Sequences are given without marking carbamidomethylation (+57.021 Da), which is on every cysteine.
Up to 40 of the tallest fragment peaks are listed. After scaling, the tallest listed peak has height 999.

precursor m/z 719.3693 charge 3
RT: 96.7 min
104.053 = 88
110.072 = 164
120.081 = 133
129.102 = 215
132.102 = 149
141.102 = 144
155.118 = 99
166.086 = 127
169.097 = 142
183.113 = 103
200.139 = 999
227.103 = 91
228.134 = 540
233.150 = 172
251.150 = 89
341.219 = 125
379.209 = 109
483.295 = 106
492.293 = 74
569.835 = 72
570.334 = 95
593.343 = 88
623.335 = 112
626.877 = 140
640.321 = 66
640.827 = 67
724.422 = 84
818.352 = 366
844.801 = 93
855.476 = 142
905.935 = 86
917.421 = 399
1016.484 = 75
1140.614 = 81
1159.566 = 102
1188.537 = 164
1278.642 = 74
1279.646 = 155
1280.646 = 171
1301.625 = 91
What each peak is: 132.102: y1, 233.150: y2, 483.295: y4, 855.476: y7, 1140.614: y10, 818.352: b8, 917.421: b9, 1016.484: b10, 1188.537: b12, 1301.625: b13, 905.935: b17^2, 593.343: y5-H2O, 379.209: int LQH, 492.293: int LQHI, 104.053: imm(M), 110.072: imm(H)
Assignment: KVDSGDSEVVDGLMLQHITL (confident)
Molecular formula: C92H154N24O33S
Calculated mass: 2155.0831 Da
Error: +1.4 ppm
Bond coverage: 9 of 19
Protein: Dihydroxyacetone phosphate acyltransferase (GNPAT, O15228)
Location: 456-475
Protein's organism: Homo sapiens
Neutral mass: 2155.086 Da

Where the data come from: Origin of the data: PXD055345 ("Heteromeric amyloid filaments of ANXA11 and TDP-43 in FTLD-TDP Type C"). Sample source (organism): Homo sapiens. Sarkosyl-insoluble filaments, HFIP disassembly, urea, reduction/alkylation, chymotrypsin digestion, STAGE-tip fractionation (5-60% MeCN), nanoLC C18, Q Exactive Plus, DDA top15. Sample details: material: prefrontal cortex, sarkosyl-insoluble filament extract; clinical group: FTLD-TDP type C; extract: sarkosyl-insoluble, chymotrypsin digest; fraction: 3. The peptides result from digestion with chymotrypsin. Spectra were recorded on Q Exactive Plus using HCD fragmentation.